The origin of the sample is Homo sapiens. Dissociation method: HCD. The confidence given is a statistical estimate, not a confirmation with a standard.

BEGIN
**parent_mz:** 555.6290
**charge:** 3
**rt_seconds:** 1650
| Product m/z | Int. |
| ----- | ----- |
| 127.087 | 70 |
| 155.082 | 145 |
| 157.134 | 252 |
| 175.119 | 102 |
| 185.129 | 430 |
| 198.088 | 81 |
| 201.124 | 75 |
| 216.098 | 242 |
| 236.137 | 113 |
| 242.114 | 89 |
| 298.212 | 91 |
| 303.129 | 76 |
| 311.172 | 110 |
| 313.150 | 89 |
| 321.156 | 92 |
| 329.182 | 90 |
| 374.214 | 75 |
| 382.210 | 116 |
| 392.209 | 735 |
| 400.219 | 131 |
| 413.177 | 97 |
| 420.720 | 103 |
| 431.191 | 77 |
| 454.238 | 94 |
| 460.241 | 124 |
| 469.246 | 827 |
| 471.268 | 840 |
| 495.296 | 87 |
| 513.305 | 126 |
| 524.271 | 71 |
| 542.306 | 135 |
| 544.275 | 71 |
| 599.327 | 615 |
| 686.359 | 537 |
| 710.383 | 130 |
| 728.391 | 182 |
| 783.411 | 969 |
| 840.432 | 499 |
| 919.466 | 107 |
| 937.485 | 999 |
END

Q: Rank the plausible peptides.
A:
1. LALSGASQPGPSGAPAQR (0.99)

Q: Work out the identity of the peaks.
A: 937.485 -> y10+; 783.411 -> y8+; 471.268 -> y4+; 469.246 -> y10++; 392.209 -> y8++; 599.327 -> y6+; 686.359 -> y7+; 840.432 -> y9+; 185.129 -> b2+; 157.134 -> a2+; 216.098 -> internal-SQ; 728.391 -> b8+; 155.082 -> internal-PG; 542.306 -> y5+; 710.383 -> b8-H2O+; 513.305 -> b6+; 460.241 -> y10-H2O++; 236.137 -> y4++; 919.466 -> y10-H2O+; 420.720 -> y9++; 175.119 -> y1+; 454.238 -> y4-NH3+; 298.212 -> b3+; 329.182 -> internal-ALSG; 313.150 -> internal-SQP; 242.114 -> internal-GPS; 495.296 -> b6-H2O+; 198.088 -> internal-SQ-H2O; 303.129 -> internal-SGAS; 374.214 -> y3+; 201.124 -> internal-LS; 524.271 -> y11-H2O++; 127.087 -> internal-PG-CO